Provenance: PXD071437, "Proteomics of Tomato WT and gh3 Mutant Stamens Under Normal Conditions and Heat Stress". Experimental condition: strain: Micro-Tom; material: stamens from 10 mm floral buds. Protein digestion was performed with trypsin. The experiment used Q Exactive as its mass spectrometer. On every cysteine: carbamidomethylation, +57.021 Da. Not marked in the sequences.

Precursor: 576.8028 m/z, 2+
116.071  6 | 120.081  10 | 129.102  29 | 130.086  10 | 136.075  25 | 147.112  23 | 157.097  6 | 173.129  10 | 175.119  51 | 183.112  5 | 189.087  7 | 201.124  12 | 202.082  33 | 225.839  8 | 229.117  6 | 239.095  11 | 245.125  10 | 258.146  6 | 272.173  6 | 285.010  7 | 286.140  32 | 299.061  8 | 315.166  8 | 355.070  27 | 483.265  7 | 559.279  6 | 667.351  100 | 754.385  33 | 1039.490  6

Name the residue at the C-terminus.
Arginine, i.e. R.

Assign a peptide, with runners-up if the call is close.
LGDLSPSPNPR
Confidence: 0.99

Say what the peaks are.
173.13: int LS-CO, 175.12: y1, 183.11: int LS-H2O, 201.12: int LS, 229.12: int DL, 258.15: a3, 272.17: y2, 286.14: b3, 483.27: y4, 667.35: y6, 754.39: y7

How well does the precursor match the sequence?
Error -2.1 ppm vs. calculated m/z 576.8040.